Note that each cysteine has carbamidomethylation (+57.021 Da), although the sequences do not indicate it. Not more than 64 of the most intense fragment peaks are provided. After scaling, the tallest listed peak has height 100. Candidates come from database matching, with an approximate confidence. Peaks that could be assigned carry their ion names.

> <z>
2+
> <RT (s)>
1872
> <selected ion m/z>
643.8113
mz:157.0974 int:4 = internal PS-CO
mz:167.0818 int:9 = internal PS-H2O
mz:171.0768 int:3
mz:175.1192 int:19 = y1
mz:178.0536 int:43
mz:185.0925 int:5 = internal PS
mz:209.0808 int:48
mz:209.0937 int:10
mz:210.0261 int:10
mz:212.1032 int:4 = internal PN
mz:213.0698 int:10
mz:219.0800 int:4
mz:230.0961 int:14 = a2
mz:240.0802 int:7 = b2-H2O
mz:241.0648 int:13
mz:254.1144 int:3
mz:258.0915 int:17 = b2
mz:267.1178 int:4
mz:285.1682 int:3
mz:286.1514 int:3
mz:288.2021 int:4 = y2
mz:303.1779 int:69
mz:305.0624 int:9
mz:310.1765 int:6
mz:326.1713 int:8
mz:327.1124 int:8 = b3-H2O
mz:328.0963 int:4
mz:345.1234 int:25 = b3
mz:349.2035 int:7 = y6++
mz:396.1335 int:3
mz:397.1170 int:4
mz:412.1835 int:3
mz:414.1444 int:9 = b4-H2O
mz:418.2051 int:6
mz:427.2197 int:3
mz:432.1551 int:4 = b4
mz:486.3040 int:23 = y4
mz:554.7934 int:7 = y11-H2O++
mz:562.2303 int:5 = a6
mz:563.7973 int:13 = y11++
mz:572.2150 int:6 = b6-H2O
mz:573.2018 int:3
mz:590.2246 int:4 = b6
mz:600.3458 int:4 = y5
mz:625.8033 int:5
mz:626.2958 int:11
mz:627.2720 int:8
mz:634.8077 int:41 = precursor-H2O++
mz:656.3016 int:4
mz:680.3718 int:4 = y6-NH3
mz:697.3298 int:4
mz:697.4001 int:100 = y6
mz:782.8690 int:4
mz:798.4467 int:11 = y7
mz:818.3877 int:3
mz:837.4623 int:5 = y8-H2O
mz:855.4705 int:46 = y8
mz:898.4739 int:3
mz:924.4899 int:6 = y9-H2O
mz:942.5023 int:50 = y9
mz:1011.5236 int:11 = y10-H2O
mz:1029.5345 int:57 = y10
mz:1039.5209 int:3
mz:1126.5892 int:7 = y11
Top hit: CPSSGTPNPTLR
Estimated confidence: confident, 99%
Competing matches: n/a
Modifications: only the fixed ones; Formula: C52H87N17O19S; Monoisotopic mass: 1285.6085 Da; Backbone bonds with an ion: 10 of 11; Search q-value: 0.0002; Observed mass: 1285.608 Da; Order not shown by the fragments: P9-T10

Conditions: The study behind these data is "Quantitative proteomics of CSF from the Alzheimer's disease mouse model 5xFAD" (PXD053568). Sample source (organism): Mus musculus. Sample details: material: cerebrospinal fluid. Proteins were proteolysed with trypsin. Instrument used: Q Exactive HF. Fragmentation used: HCD.